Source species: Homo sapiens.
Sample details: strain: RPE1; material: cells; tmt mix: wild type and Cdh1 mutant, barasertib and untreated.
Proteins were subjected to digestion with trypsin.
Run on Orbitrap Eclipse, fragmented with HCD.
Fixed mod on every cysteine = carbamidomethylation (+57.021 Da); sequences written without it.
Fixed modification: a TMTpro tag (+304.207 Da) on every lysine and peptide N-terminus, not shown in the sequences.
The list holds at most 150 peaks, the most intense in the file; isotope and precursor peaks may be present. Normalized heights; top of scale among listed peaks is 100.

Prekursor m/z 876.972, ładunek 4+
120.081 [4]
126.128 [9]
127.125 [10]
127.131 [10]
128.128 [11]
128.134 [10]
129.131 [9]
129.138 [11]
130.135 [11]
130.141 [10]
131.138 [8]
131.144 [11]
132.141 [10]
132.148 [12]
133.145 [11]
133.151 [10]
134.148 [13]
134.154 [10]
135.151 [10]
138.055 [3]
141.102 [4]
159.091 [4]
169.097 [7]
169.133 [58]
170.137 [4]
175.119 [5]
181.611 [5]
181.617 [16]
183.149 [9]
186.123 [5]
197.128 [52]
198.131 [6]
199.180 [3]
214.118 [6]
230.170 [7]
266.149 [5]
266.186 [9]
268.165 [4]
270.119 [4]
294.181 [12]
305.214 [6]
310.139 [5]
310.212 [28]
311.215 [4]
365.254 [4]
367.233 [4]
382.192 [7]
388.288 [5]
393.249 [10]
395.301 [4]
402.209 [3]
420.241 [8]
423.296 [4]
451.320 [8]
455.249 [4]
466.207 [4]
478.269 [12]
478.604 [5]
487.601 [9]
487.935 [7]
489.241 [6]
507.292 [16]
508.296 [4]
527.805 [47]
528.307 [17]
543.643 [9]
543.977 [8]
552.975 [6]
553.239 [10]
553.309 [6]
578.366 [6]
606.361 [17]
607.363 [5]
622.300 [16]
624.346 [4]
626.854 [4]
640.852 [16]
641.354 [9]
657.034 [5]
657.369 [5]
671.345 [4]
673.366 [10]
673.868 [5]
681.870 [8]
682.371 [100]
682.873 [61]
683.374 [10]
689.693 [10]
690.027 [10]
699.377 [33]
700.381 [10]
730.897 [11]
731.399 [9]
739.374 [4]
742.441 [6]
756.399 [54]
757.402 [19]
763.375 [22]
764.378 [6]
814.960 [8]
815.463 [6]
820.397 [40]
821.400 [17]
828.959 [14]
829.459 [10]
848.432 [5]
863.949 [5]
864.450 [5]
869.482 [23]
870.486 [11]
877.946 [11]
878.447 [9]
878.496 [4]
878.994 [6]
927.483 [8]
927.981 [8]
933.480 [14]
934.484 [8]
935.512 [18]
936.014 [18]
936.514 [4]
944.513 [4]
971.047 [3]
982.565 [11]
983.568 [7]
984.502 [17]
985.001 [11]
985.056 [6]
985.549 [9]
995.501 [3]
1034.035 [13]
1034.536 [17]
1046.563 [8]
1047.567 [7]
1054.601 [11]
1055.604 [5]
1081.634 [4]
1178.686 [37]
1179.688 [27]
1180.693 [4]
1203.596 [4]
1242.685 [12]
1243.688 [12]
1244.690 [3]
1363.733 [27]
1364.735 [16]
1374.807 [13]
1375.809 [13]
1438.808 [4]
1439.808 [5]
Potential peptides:
1) DSDKPET[Phospho]PPVVNVPVPVLIGPISGM[Oxidation]SR, 99%
Chemical formula: C140[13C]14H257N34[15N]4O49PS
Theoretical neutral mass: 3503.8596 Da
Matched intensity: 73%
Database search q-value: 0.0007
Order not fixed by the main ion series: S2-D3, P5-E6, T7-V11, P14-V15, P16-V17, P21-I22, G24-S26
Annotation: 126.128 is tag reporter, 127.125 is tag reporter, 127.131 is tag reporter, 128.128 is tag reporter, 128.134 is tag reporter, 129.131 is tag reporter, 129.138 is tag reporter, 130.135 is tag reporter, 130.141 is tag reporter, 131.138 is tag reporter, 131.144 is tag reporter, 132.141 is tag reporter, 132.148 is tag reporter, 133.145 is tag reporter, 133.151 is tag reporter, 134.148 is tag reporter, 134.154 is tag reporter, 135.151 is tag reporter, 175.119 is y1, 268.165 is int(IGP), 294.181 is int(PPV), 305.214 is cleaved tag, 310.212 is int(PVL), 311.215 is int(PVL) isotope, 382.192 is y7++, 393.249 is int(PPVV), 402.209 is y4-CH4SO, 420.241 is b1, 423.296 is int(PVLI), 466.207 is y4, 489.241 is y5-CH4SO, 507.292 is int(PPVVN), 508.296 is int(PPVVN) isotope, 527.805 is b4++, 528.307 is b4++ isotope, 553.239 is y5, 606.361 is int(PPVVNV), 607.363 is int(PPVVNV) isotope, 622.300 is b3, 640.852 is b6++, 641.354 is b6++ isotope, 682.371 is b7-H3PO4++, 682.873 is b7-H3PO4++ isotope, 683.374 is b7-H3PO4++ 2nd isotope, 699.377 is y7-CH4SO, 700.381 is y7-CH4SO isotope, 730.897 is b8-H3PO4++, 731.399 is b8-H3PO4++ isotope, 756.399 is y8-CH4SO, 757.402 is y8-CH4SO isotope, 763.375 is y7, 764.378 is y7 isotope, 820.397 is y8, 821.400 is y8 isotope, 828.959 is b10-H3PO4++, 829.459 is b10-H3PO4++ isotope, 869.482 is y9-CH4SO, 870.486 is y9-CH4SO isotope, 927.483 is b11++, 927.981 is b11++ isotope, 933.480 is y9, 934.484 is y9 isotope, 935.512 is b12-H3PO4++, 936.014 is b12-H3PO4++ isotope, 936.514 is b12-H3PO4++ 2nd isotope, 982.565 is y10-CH4SO, 983.568 is y10-CH4SO isotope, 984.502 is b12++, 985.001 is b12++ isotope, 985.056 is b13-H3PO4++, 985.549 is b13-H3PO4++ isotope, 1034.035 is b13++, 1034.536 is b13++ isotope, 1046.563 is y10, 1047.567 is y10 isotope, 1054.601 is b4, 1055.604 is b4 isotope, 1081.634 is y11-CH4SO, 1178.686 is y12-CH4SO, 1179.688 is y12-CH4SO isotope, 1180.693 is y12-CH4SO 2nd isotope, 1242.685 is y12, 1243.688 is y12 isotope, 1244.690 is y12 2nd isotope, 1363.733 is b7-H3PO4, 1364.735 is b7-H3PO4 isotope, 1374.807 is y14-CH4SO, 1375.809 is y14-CH4SO isotope, 1438.808 is y14, 1439.808 is y14 isotope